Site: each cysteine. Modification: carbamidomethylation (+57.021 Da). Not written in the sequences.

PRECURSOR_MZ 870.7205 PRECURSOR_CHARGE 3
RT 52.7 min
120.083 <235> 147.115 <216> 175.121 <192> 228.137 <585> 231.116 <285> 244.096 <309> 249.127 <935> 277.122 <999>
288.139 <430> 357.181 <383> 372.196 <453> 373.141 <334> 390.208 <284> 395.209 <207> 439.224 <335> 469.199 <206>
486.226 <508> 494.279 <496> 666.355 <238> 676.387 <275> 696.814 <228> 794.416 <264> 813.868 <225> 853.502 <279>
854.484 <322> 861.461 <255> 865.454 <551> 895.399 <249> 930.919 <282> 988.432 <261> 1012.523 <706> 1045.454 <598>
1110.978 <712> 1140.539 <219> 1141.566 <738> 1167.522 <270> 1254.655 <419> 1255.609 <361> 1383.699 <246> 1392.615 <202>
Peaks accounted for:
mz,ion
120.083,Imm-F
175.121,y1
249.127,a2
277.122,b2
372.196,b3-18
390.208,b3
395.209,y3
494.279,y4
696.814,y12(2+)
813.868,y14(2+)
895.399,y15(2+)
930.919,y16(2+)
988.432,y17(2+)
1045.454,y18(2+)
1110.978,y19(2+)
1140.539,y10
1167.522,y20(2+)
1392.615,y12
Match: EFIMNDAYSFHDSDESLDVGYR
Confidence: 0.99
Mods: none; Molecular formula: C114H160N28O41S; Calculated monoisotopic mass: 2609.1016 Da; Precursor error: +14.6 ppm; Share of listed intensity explained: 46%; Bond coverage: 12 of 21; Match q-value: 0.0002; Precursor neutral mass: 2609.140 Da
Probable second peptide in the scan: INEELEFAQNLYEK [z=2] - y1 147.115, b2 228.137, b3 357.181, y3 439.224, b4 486.226, y5 666.355, y6 794.416, y7 865.454, y8 1012.523, y9 1141.566, y10 1254.655, y11 1383.699

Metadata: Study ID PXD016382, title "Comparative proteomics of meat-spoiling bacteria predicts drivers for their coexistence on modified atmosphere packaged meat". Conditions of this sample: material: bacterial cells; medium: meat simulation medium; time: exponential growth phase. Peptides were produced with trypsin as the protease. MS/MS on Q Exactive HF-X, fragmentation by HCD.